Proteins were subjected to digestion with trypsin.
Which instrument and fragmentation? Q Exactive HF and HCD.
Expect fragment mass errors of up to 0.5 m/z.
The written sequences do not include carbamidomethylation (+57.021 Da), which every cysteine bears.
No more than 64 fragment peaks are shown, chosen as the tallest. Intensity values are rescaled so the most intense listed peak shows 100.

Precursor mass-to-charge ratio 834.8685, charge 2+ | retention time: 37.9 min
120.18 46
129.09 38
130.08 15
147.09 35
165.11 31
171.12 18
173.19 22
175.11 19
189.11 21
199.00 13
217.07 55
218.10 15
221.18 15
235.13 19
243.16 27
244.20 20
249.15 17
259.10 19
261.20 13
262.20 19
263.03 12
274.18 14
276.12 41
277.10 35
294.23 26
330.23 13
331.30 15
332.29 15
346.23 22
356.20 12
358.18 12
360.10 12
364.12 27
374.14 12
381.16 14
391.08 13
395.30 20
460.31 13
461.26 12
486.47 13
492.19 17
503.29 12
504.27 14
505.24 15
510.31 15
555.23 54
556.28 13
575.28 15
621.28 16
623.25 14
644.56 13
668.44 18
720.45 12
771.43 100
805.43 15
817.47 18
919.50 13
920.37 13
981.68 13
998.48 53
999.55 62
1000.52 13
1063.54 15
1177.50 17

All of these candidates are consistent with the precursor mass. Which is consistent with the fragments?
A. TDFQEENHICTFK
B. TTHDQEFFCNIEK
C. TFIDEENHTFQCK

A; TDFQEENHICTFK.

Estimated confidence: 99%
Assigned peaks:
imm F: 120.18
y1-H2O: 129.09
y1: 147.09
a2: 189.11
b2-H2O: 199.00
b2: 217.07
y2-H2O: 276.12
y2: 294.23
b3-H2O: 346.23
b3: 364.12
y3: 395.30
y7 2+: 460.31
b4: 492.19
y4: 555.23
y4 isotope: 556.28
b5: 621.28
y5: 668.44
y6: 805.43
y7: 919.50
y9: 1177.50